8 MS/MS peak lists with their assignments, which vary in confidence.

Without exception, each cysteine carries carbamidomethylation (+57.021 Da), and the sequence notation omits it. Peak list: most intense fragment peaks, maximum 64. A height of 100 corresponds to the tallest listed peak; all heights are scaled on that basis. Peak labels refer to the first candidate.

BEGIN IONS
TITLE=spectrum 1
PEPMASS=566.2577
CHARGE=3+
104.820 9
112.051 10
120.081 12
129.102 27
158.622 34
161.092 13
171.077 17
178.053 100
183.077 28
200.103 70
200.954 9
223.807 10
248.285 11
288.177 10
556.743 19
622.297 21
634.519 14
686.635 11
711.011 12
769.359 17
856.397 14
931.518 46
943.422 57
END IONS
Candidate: no reliable match

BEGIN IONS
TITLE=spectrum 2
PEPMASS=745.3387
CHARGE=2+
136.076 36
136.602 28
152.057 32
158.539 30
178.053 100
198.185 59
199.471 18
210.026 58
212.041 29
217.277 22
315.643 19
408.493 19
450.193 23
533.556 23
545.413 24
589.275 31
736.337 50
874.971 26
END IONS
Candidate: unassigned

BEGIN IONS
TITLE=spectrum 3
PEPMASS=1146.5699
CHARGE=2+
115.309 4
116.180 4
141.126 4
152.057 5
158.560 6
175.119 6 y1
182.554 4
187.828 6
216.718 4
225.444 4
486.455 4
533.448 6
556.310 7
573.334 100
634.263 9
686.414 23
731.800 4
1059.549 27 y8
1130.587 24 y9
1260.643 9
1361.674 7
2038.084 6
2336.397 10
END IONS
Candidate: NQFLKESDVTAESVFFM[+15.9949]KR - 60%; or something else - 40%

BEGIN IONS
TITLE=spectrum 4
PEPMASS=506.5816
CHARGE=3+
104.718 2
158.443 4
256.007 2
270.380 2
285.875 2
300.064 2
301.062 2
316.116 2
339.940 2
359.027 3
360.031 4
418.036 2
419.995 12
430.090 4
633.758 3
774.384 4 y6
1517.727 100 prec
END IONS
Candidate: TREELDQEARDR - 55%; or something else - 45%

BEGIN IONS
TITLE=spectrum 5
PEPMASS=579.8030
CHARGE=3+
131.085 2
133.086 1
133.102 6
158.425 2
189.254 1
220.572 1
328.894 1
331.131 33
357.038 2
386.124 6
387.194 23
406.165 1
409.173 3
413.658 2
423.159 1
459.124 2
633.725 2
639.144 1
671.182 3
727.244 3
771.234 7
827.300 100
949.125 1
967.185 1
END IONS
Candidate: no reliable match

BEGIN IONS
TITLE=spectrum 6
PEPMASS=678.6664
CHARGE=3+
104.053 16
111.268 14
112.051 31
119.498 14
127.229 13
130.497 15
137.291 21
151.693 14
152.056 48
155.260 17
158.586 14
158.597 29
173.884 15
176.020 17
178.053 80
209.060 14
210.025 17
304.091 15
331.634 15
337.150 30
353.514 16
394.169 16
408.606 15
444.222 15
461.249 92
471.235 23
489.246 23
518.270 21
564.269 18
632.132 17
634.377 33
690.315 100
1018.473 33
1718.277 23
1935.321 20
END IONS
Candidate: none found

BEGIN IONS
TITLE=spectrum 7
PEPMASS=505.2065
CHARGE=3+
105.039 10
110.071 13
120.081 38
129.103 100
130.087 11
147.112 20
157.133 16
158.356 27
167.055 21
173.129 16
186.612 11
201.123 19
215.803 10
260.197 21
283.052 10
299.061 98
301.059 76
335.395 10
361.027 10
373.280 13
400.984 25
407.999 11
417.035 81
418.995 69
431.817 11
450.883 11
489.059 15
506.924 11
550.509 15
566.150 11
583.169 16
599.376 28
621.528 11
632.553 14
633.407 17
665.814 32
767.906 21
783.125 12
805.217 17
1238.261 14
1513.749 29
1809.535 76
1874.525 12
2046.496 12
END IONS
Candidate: no confident match

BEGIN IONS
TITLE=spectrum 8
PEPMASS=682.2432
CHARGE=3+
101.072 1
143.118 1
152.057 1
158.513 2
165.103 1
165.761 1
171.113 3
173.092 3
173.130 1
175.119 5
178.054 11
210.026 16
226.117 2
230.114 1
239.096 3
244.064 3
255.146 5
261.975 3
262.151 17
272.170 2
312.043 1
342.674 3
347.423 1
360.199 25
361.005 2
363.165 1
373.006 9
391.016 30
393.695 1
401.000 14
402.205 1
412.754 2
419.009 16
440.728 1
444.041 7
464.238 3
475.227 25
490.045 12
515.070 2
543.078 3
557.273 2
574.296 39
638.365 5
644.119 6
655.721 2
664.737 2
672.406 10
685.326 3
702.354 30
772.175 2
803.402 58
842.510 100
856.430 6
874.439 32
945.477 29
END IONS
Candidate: no reliable match

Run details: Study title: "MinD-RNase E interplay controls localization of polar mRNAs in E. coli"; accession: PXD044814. Sample from Escherichia coli. Minicells purified and lysed; anti-GFP pull-down of MS2-GFP-bound mRNA-protein complexes; on-bead trypsin digestion, C18 stage tips; nano-UPLC (Easy-nLC1000) 240-min gradient on Q Exactive Plus, HCD; MaxQuant/Perseus analysis. The proteins were cleaved with trypsin. Analysis was carried out on Q Exactive Plus. Peaks come from MaxQuant's processed lists, in which most multiply charged fragments are given as 1+.